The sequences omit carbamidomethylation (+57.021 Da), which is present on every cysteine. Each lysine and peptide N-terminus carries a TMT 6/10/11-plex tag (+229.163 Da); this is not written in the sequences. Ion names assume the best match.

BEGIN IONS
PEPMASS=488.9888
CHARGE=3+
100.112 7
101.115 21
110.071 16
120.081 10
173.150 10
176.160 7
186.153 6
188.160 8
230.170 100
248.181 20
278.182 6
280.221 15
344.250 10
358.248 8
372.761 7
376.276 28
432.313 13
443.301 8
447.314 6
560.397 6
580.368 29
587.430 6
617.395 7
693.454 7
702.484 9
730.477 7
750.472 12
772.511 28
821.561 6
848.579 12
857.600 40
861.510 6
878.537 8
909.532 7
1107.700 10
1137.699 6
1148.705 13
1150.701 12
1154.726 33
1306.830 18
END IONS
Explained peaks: 376.276 y1, 580.368 y3, 693.454 y4, 750.472 y5, 878.537 y6, 587.430 b1, 358.248 b2(2+), 772.511 b3, 443.301 b4(2+), 861.510 y6-NH3, 120.081 immonium F, 230.170 intact tag
Peptide candidates: {"KQGIFGK": "99%"}
Species: Homo sapiens | Observed mass: 1463.945 Da | Order taken from the database: F5-G6

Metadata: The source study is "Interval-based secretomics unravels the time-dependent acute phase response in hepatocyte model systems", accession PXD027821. Origin (species): Homo sapiens. Conditions of this sample: material: secretome (cell culture supernatant). Proteolysis was carried out with trypsin. What were the spectra measured on? Q Exactive.